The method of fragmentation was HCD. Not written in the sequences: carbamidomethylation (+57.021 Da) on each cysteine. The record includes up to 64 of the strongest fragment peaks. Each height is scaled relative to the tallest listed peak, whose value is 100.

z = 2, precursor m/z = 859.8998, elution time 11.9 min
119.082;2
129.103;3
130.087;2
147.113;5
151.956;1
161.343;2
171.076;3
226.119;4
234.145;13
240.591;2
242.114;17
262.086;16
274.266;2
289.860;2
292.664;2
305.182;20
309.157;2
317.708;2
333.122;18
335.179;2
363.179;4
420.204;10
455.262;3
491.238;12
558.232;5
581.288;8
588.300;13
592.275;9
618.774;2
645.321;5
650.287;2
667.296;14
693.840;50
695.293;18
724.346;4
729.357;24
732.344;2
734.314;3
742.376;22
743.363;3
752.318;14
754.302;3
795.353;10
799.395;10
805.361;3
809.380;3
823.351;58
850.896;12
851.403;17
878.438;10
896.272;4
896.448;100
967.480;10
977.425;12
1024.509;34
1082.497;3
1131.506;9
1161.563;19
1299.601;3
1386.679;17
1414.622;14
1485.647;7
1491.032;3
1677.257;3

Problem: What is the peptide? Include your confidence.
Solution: TCAPQHGAPGPGPADASK - 0.99

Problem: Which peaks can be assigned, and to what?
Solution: [(147.113, "y1"), (234.145, "y2"), (305.182, "y3"), (420.204, "y4"), (491.238, "y5"), (588.300, "y6"), (645.321, "y7"), (742.376, "y8"), (799.395, "y9"), (896.448, "y10"), (967.480, "y11"), (1024.509, "y12"), (1161.563, "y13"), (581.288, "y13++"), (1386.679, "y15"), (693.840, "y15++"), (729.357, "y16++"), (809.380, "y17++"), (262.086, "b2"), (333.122, "b3"), (558.232, "b5"), (695.293, "b6"), (752.318, "b7"), (823.351, "b8"), (977.425, "b10"), (1131.506, "b12"), (1299.601, "b14"), (1414.622, "b15"), (1485.647, "b16"), (129.103, "y1-H2O"), (130.087, "y1-NH3"), (878.438, "y10-H2O"), (734.314, "b7-H2O"), (667.296, "a6"), (795.353, "a8"), (850.896, "p-H2O++"), (226.119, "int(PQ)"), (309.157, "int(PGPG)"), (363.179, "int(PQH)"), (851.403, "p-H2O++ 13C")]

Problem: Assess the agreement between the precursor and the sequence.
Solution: Taking 859.8994 as the calculated m/z, the error equals +0.5 ppm.

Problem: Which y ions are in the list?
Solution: y1, y2, y3, y4, y5, y6, y7, y8, y9, y10, y11, y12, y13, y15, y16 and y17.